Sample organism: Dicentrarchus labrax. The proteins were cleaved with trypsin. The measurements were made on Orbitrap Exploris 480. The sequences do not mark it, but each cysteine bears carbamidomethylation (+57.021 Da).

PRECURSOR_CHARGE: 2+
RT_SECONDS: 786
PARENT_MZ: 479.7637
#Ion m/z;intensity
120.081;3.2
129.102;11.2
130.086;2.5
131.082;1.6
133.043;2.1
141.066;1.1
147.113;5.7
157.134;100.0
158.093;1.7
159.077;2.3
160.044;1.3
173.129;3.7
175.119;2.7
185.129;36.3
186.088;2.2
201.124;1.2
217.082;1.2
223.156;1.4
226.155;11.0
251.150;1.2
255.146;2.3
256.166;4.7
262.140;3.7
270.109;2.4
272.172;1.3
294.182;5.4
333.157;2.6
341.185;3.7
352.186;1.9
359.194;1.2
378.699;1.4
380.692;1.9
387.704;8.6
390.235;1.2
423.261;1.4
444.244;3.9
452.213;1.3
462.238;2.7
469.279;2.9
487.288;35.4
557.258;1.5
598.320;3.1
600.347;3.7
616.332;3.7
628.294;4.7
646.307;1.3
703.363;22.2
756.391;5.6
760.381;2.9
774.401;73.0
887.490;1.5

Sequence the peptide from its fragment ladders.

At charge 2+, a precursor m/z of 479.7637 gives a neutral mass of 957.513 Da.

We read the y series from the C-terminus, starting from water plus a proton (19.018):
y1 147.113: +128.095 = K
y2 262.140: +115.027 = D
y3 390.235: +128.095 = K
y4 487.288: +97.053 = P
y5 616.332: +129.044 = E
y6 703.363: +87.031 = S
y7 774.401: +71.038 = A
y8 887.490: +113.089 = L/I
MH+ exceeds the last y ion by 71.03, corresponding to A

The b ions, taken from the N-terminus, build up from a proton (1.007):
b2 185.129: +184.122 = perhaps A + L/I (order unknown)
b3 256.166: +71.037 = A

AIASEPKDK matches; calculated mass 957.513 Da. The mass differences alone cannot distinguish L from I.

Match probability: 99%
Annotation: 129.102 y1-H2O | 130.086 y1-NH3 | 131.082 AS-CO internal | 141.066 AS-H2O internal | 147.113 y1 | 157.134 a2 | 159.077 AS internal | 185.129 b2 | 217.082 SE internal | 226.155 PK internal | 256.166 b3 | 262.140 y2 | 341.185 PKD internal | 352.186 y6++ | 378.699 y7-H2O++ | 387.704 y7++ | 390.235 y3 | 444.244 y8++ | 469.279 y4-H2O | 487.288 y4 | 598.320 y5-H2O | 616.332 y5 | 703.363 y6 | 756.391 y7-H2O | 774.401 y7 | 887.490 y8